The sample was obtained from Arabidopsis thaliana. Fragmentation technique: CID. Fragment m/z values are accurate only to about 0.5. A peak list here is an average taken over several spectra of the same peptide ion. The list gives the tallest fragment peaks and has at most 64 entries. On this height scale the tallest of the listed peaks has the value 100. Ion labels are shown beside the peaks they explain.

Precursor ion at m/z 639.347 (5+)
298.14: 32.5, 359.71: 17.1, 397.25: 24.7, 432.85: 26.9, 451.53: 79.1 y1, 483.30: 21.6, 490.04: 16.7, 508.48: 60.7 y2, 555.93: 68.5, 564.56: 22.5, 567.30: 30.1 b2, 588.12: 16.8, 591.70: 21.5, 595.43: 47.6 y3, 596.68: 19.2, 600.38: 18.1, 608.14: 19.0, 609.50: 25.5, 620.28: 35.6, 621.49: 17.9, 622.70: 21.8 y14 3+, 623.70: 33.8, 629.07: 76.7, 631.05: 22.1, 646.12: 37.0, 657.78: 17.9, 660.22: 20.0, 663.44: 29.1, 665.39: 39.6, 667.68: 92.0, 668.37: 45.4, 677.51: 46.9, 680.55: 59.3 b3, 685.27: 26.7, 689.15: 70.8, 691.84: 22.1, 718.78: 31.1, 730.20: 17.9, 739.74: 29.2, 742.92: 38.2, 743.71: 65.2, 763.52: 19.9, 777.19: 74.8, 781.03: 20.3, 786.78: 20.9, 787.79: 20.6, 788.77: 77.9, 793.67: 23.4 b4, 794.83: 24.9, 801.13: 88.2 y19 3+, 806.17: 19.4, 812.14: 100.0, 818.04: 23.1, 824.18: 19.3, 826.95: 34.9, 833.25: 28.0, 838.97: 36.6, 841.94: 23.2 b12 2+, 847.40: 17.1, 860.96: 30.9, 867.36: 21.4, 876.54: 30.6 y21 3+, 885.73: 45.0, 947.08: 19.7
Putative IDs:
1) [iTRAQ8plex]-YVLLATYAERPTPEQIDDAFSGK[iTRAQ8plex]: very high, 99%
Formula: C131[13C]14H226N34[15N]2O44 | Calculated mass: 3191.6964 Da | Share of listed intensity explained: 20% | Organism: Arabidopsis thaliana